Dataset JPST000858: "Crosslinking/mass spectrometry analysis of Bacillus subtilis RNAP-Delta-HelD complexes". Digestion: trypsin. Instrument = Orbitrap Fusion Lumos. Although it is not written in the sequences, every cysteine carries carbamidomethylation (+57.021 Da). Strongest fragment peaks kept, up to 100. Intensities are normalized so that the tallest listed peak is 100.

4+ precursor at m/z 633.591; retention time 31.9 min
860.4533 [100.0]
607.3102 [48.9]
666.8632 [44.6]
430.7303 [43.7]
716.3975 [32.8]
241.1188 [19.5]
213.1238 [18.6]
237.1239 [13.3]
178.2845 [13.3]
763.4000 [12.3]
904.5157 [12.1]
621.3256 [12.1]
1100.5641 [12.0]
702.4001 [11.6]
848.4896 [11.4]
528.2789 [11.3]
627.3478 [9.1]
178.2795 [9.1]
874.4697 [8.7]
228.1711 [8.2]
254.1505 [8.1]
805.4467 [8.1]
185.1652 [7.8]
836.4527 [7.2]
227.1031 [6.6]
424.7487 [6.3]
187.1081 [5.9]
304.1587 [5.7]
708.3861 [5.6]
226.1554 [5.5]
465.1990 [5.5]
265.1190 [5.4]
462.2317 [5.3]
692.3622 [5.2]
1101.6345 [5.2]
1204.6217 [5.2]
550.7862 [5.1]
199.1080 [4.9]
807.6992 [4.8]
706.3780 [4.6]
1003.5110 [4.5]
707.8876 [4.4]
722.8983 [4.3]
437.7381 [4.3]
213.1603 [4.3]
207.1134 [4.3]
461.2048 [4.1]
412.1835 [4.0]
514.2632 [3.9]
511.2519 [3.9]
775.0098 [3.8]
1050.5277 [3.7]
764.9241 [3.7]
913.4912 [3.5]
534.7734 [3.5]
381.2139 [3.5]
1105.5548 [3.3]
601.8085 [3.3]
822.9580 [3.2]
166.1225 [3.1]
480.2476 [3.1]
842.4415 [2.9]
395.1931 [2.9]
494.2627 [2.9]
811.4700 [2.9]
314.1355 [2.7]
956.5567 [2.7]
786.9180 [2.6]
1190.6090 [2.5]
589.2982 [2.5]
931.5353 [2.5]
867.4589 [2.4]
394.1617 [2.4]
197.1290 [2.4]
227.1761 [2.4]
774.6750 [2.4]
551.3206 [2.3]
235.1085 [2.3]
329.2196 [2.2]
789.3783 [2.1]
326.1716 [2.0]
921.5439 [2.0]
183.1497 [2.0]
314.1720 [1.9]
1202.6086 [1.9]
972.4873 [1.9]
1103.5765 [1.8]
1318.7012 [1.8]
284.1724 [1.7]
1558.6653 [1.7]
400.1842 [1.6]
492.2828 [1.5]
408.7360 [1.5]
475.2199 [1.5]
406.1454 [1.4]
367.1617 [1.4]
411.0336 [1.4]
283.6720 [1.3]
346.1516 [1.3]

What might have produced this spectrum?
  VKTYEAIVKGENIPEPGVPESFK | 99%

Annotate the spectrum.
y3 381.2139, y5 607.3102, y5 2+ 304.1587, y6 706.3780, y7 763.4000, y8 860.4533, y8 2+ 430.7303, b2 228.1711, b3 329.2196, b4 492.2828, b5 621.3256, b6 692.3622, b7 805.4467, b8 904.5157, b12 2+ 666.8632, b15 2+ 836.4527, b17 2+ 913.4912, y5-H2O 589.2982, y8-H2O 842.4415, y10-H2O 2+ 534.7734, internal IV-CO 185.1652, internal VP 197.1290, internal PE-CO 199.1080, internal SF-CO 207.1134, internal IV 213.1603, internal PE 227.1031, internal SF 235.1085, internal TY-CO 237.1239, internal PGV 254.1505, internal TY 265.1190, internal PES 314.1355, internal EAI 314.1720, internal VPE 326.1716, internal TYE 394.1617, internal PESF 461.2048, internal TYEA 465.1990, internal PEPGV 480.2476

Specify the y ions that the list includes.
y3, y5, y6, y7 and y8.

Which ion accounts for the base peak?
m/z 860.4533 is y8: the last 8 residues (PGVPESFK), charge 1+.

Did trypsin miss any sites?
2 missed, following K2 and K9.